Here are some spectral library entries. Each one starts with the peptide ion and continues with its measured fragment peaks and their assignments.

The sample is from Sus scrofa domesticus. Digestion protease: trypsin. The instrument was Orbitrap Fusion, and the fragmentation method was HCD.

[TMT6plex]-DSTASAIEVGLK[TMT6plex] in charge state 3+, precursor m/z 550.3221
- (102.055;7) imm(E)
- (110.071;14)
- (120.081;29)
- (173.497;7)
- (175.119;7)
- (183.112;5)
- (201.123;8)
- (230.170;41) intact tag
- (243.134;7) int IE
- (248.180;9)
- (337.171;19)
- (345.197;6) b1
- (365.238;11)
- (372.689;12)
- (376.275;74) y1
- (389.250;6)
- (486.286;9)
- (489.359;30) y2
- (505.318;12)
- (533.276;14) b3
- (541.805;12)
- (545.276;10)
- (546.380;100) y3
- (604.313;22) b4
- (642.377;5)
- (645.448;30) y4
- (646.324;8)
- (663.350;6) a5
- (673.334;45) b5-H2O
- (679.860;5)
- (691.344;50) b5
- (717.364;6)
- (729.407;8)
- (734.386;15) a6
- (744.371;25) b6-H2O
- (756.479;6) y5-H2O
- (762.382;96) b6
- (774.491;14) y5
- (875.465;22) b7
- (1004.507;20) b8
Estimated probability: 99%